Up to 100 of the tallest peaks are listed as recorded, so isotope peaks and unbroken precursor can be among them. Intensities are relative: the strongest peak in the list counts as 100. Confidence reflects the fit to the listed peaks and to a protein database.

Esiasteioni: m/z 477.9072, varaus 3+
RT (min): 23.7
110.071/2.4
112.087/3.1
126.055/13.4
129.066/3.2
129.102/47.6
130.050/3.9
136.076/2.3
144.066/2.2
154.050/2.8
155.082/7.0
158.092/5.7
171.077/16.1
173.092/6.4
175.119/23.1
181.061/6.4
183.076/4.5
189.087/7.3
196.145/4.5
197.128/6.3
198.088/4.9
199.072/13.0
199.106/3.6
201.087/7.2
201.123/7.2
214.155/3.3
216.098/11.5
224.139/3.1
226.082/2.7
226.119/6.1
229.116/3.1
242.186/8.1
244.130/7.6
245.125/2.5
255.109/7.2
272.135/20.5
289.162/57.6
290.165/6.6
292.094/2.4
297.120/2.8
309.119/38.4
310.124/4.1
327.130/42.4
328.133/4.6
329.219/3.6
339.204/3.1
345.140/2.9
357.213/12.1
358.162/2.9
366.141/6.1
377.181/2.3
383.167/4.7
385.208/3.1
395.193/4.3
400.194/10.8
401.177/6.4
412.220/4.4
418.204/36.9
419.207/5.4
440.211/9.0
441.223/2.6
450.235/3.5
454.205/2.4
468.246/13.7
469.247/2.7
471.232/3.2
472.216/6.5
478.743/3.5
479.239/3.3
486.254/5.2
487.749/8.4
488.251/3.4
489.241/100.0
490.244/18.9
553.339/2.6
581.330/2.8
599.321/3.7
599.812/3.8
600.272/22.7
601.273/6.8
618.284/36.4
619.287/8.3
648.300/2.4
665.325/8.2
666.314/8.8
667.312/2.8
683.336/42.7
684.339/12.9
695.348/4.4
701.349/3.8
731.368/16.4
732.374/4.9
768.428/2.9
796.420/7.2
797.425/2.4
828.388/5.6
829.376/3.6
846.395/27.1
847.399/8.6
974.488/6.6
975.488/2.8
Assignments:
m/z 175.119: y1+
m/z 289.162: y2+
m/z 418.204: y3+
m/z 489.241: y4+
m/z 245.125: y4++
m/z 618.284: y5+
m/z 731.368: y6+
m/z 846.395: y7+
m/z 974.488: y8+
m/z 487.749: y8++
m/z 345.140: b3+
m/z 701.349: b6+
m/z 158.092: y1-NH3+
m/z 272.135: y2-NH3+
m/z 400.194: y3-H2O+
m/z 401.177: y3-NH3+
m/z 471.232: y4-H2O+
m/z 472.216: y4-NH3+
m/z 600.272: y5-H2O+
m/z 828.388: y7-H2O+
m/z 829.376: y7-NH3+
m/z 599.812: y10-NH3++
m/z 199.072: b2-H2O+
m/z 327.130: b3-H2O+
m/z 440.211: b4-H2O+
m/z 683.336: b6-H2O+
m/z 796.420: b7-H2O+
m/z 189.087: a2+
m/z 173.092: internal-EA-CO
m/z 183.076: internal-EA-H2O
m/z 198.088: internal-SQ-H2O
m/z 201.087: internal-EA
m/z 201.123: internal-DL-CO
m/z 216.098: internal-SQ
m/z 229.116: internal-DL
m/z 242.186: internal-LK
m/z 244.130: internal-KD
m/z 357.213: internal-LKD
m/z 358.162: internal-DLE
m/z 486.254: internal-KDLE
m/z 112.087: Imm-R-NH3
m/z 290.165: y2+ 13C
m/z 328.133: b3-H2O+ 13C
m/z 419.207: y3+ 13C
m/z 488.251: y8++ 13C
m/z 490.244: y4+ 13C
m/z 601.273: y5-H2O+ 13C
m/z 619.287: y5+ 13C
m/z 684.339: b6-H2O+ 13C
m/z 732.374: y6+ 13C
m/z 797.425: b7-H2O+ 13C
m/z 847.399: y7+ 13C
m/z 975.488: y8+ 13C
Call: ESQLKDLEAENR [very high, 99%]
Chemical formula: C58H98N18O24
Calculated monoisotopic mass: 1430.7001 Da
Precursor error: -0.3 ppm
Backbone bonds with an ion: 9 of 11
Stretches of unproven order: E1-Q3

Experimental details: Recorded for this sample: run type: standard. Fragmentation: HCD. Sample: chemically synthesised peptides.